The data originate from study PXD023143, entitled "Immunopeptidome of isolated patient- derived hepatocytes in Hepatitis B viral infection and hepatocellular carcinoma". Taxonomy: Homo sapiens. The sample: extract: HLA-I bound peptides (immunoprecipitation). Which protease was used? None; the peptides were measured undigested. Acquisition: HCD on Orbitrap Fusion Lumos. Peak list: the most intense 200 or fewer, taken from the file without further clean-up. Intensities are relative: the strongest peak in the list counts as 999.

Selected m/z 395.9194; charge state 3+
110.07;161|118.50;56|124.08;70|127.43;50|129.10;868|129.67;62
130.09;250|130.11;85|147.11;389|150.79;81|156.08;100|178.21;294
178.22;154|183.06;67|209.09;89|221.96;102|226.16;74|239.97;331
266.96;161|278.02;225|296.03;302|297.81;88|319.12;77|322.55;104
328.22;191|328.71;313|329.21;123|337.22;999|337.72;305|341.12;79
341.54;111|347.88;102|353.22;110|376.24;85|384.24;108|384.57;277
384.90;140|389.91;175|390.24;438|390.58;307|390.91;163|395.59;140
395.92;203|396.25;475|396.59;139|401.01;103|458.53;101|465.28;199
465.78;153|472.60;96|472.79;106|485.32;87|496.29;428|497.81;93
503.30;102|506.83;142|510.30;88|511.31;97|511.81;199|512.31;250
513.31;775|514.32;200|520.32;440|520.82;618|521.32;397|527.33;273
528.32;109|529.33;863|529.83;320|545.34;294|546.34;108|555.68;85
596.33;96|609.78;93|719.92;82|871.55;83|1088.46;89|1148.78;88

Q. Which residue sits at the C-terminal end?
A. Lysine, i.e. K.

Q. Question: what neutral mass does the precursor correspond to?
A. 1184.736 Da, calculated as (m/z − 1.00728) × 3.

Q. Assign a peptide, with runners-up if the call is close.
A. KLRDKRLEK
ID confidence: 0.99

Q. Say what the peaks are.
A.
129.10,y1-H2O
130.09,y1-NH3
130.11,y1-H2O isotope
147.11,y1
328.22,y5-H2O^2
328.71,y5-NH3^2
329.21,y5-NH3^2 isotope
337.22,y5^2
337.72,y5^2 isotope
353.22,y8^3
389.91,precursor-H2O^3
390.24,precursor-NH3^3
390.58,precursor-NH3^3 isotope
390.91,precursor-NH3^3 2nd isotope
395.92,precursor^3
472.79,y7^2
485.32,a4
496.29,b4-NH3
511.81,b8-NH3^2
513.31,b4
514.32,b4 isotope
520.32,b8^2
520.82,y8-NH3^2
521.32,y8-NH3^2 isotope
527.33,y4-H2O
528.32,y4-NH3
529.33,y8^2
529.83,y8^2 isotope
545.34,y4
546.34,y4 isotope